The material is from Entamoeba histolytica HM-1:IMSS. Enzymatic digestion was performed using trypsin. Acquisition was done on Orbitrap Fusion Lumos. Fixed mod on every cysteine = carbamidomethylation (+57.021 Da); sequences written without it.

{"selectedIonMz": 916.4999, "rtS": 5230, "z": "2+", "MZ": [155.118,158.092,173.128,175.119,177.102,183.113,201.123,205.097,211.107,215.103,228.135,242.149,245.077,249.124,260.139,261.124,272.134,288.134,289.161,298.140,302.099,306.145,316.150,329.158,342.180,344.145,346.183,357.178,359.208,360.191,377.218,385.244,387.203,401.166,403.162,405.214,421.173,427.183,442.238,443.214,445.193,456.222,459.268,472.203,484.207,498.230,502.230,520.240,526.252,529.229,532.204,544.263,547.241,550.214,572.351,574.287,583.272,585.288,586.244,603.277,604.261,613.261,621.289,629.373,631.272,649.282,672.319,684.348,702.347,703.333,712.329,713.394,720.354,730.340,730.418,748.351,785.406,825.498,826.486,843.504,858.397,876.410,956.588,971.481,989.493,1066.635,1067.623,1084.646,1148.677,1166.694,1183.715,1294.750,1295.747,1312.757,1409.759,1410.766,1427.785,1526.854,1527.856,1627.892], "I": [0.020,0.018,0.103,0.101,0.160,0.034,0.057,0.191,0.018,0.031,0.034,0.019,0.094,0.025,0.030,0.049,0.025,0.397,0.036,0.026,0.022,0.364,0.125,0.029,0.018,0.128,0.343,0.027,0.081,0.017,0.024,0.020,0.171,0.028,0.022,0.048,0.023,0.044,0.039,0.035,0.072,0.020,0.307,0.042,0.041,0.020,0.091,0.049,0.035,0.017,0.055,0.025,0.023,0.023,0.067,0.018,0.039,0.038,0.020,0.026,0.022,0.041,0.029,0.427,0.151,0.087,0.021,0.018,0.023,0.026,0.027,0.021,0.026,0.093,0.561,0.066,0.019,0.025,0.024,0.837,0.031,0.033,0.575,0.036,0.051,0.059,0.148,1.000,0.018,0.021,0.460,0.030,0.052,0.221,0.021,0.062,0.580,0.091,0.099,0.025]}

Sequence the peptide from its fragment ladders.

The precursor ion at m/z 916.4999 carries charge 2+, so its neutral mass is 1830.985 Da.

Stepping through the y ions from the C-terminus, beginning from water plus a proton (19.018):
y1 175.119: +156.101 = R
y2 289.161: +114.042 = N
y3 346.183: +57.022 = G
y4 459.268: +113.085 = L/I
y5 572.351: +113.083 = L/I
y6 629.373: +57.022 = G
y7 730.418: +101.045 = T
y8 843.504: +113.086 = L/I
y9 956.588: +113.084 = L/I
y10 1084.646: +128.058 = Q
y11 1183.715: +99.069 = V
y12 1312.757: +129.042 = E
y13 1427.785: +115.028 = D
y14 1526.854: +99.069 = V
y15 1627.892: +101.038 = T
What remains between the final y ion and the whole peptide (MH+)? 204.10 = a gap, perhaps F + G

b-ion series, N-terminus onward, starting at 1.007 (a proton):
b2 205.097: +204.090 = a gap, perhaps F + G
b3 306.145: +101.048 = T
b4 405.214: +99.069 = V
b5 520.240: +115.026 = D
b6 649.282: +129.042 = E
b7 748.351: +99.069 = V
b8 876.410: +128.059 = Q
b9 989.493: +113.083 = L/I

Partial sequence: [gap 204.090]TVDEVQLLTGLLGNR. Any L could be I.

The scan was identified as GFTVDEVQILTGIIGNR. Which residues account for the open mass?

GF weighs 204.090, for the gap of 204.090.
Its calculated mass is 1830.984 Da, and the precursor gives 1830.985.

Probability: 0.99
Fragment matches: 158.092: y1-NH3 | 173.128: int TV-CO | 175.119: y1 | 177.102: a2 | 183.113: int TV-H2O | 201.123: int TV | 205.097: b2 | 215.103: int VD | 228.135: int VQ | 242.149: int QI | 245.077: int DE | 249.124: int FT | 272.134: y2-NH3 | 288.134: b3-H2O | 289.161: y2 | 298.140: int TVD-H2O | 306.145: b3 | 316.150: int TVD | 329.158: y3-NH3 | 344.145: int VDE | 346.183: y3 | 357.178: int EVQ | 377.218: a4 | 385.244: int ILTG | 387.203: b4-H2O | 405.214: b4 | 442.238: y4-NH3 | 443.214: int VDEV | 445.193: int TVDE | 459.268: y4 | 472.203: int DEVQ | 502.230: b5-H2O | 520.240: b5 | 572.351: y5 | 621.289: a6 | 629.373: y6 | 631.272: b6-H2O | 649.282: b6 | 713.394: y7-NH3 | 720.354: a7 | 730.340: b7-H2O | 730.418: y7 | 748.351: b7 | 825.498: y8-H2O | 843.504: y8 | 858.397: b8-H2O | 876.410: b8 | 956.588: y9 | 971.481: b9-H2O | 989.493: b9 | 1066.635: y10-H2O | 1067.623: y10-NH3 | 1084.646: y10 | 1166.694: y11-NH3 | 1183.715: y11 | 1294.750: y12-H2O | 1312.757: y12 | 1410.766: y13-NH3 | 1427.785: y13 | 1526.854: y14 | 1527.856: y14 iso1 | 1627.892: y15